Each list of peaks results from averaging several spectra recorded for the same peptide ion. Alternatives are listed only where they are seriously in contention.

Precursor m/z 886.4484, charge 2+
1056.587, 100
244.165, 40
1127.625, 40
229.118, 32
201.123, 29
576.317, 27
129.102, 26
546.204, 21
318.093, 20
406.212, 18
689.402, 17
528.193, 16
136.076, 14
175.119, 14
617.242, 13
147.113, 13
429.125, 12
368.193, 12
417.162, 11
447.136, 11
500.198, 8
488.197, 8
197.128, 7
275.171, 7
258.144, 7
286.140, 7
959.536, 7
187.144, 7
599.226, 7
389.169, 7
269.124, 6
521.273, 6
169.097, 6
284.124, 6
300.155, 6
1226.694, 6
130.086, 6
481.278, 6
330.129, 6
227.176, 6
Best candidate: VESDDVAPGNVLGIMQK (0.99)
Calculated monoisotopic mass: 1770.8822 Da
Backbone bonds with an ion: 10 of 16
Taxon: Escherichia coli
Stretches of unproven order: V1-E2, S3-D5, G9-V11, G13-I14
Matched peaks: {"y_1-H2O": 129.102, "y_1-NH3": 130.086, "y_1": 147.113, "AP internal": 169.097, "a_2": 201.123, "b_2": 229.118, "y_2-NH3": 258.144, "PGN internal": 269.124, "y_2": 275.171, "DVA internal": 286.140, "SDD internal": 318.093, "DDV internal": 330.129, "PGNV internal": 368.193, "y_3": 406.212, "SDDV internal": 417.162, "ESDD internal": 447.136, "PGNVL internal": 481.278, "b_5-H2O": 528.193, "b_5": 546.204, "y_5": 576.317, "y_6": 689.402, "y_9": 959.536, "y_10": 1056.587, "y_11": 1127.625, "y_12": 1226.694}

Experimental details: Species sampled: Escherichia coli. MS/MS fragmentation: HCD.